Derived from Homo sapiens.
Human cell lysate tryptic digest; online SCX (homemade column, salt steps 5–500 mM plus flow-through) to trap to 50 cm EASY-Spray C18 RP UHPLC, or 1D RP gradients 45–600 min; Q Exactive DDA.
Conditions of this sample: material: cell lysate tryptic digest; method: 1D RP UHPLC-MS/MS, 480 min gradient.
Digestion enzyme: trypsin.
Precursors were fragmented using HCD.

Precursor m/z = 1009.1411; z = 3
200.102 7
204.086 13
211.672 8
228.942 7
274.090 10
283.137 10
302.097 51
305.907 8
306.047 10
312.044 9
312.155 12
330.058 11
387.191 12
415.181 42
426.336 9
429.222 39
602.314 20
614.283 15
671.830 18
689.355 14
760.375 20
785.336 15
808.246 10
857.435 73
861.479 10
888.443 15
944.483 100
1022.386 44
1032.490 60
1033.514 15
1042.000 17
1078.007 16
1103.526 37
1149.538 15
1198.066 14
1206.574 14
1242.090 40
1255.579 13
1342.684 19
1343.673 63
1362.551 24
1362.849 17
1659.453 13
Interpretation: [+43.0058]-EELQANGSAPAADKEEPAAAGSGAASPSAAEK
Confidence: 0.90
Could also be: none
Mods: carbamylation on the N-terminus
Calculated monoisotopic mass: 3024.3908 Da
Matched intensity: 45%
Bonds covered: 14 of 31
Protein's organism: Homo sapiens
Residues the ladder does not order: E1-E2, S8-A9, P10-E16, P17-A19, G21-S22, G23-A24, P27-K32
Assignments: y12+ at 1032.490, b2+ at 302.097, b3+ at 415.181, y28++ at 1242.090, y13+ at 1103.526, y6+ at 602.314, y8+ at 760.375, y16+ at 1342.684, y16++ at 671.830, y23++ at 1042.000, y26++ at 1149.538, b7+ at 785.336, b5+ at 614.283, y10+ at 888.443, y27-NH3++ at 1198.066, y27++ at 1206.574, y7+ at 689.355, a3+ at 387.191, internal QA at 200.102